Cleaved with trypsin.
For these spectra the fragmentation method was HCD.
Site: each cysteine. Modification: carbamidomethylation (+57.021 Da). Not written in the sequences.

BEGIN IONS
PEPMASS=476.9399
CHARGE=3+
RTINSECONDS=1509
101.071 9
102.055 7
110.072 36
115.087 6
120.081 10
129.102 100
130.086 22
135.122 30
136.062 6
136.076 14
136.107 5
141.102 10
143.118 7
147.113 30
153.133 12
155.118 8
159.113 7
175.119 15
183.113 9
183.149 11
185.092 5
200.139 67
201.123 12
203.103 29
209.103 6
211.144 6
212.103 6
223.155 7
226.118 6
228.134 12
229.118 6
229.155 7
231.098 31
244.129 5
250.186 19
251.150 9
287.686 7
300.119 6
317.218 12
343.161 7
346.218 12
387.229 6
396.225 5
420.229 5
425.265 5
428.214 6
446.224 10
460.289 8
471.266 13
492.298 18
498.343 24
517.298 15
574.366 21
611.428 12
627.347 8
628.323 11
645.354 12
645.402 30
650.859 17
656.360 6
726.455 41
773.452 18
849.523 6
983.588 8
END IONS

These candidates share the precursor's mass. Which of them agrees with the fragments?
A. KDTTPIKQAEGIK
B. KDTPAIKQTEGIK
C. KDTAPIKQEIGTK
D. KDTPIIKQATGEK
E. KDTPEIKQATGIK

Option A. How many b and y ions match? 13 for A, 5 for B, 3 for C, 3 for D and 5 for E.

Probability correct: 99%
Marked peaks:
m/z 101.071: imm(Q)
m/z 102.055: imm(E)
m/z 129.102: y1-H2O
m/z 130.086: y1-NH3
m/z 147.113: y1
m/z 159.113: y3²⁺
m/z 226.118: b2-H2O
m/z 244.129: b2
m/z 317.218: y3
m/z 387.229: y7²⁺
m/z 428.214: b4-H2O
m/z 446.224: b4
m/z 471.266: precursor-NH3³⁺
m/z 492.298: y9²⁺
m/z 517.298: y5
m/z 627.347: y6-H2O
m/z 645.354: y6
m/z 650.859: y12²⁺
m/z 656.360: b6
m/z 773.452: y7
m/z 983.588: y9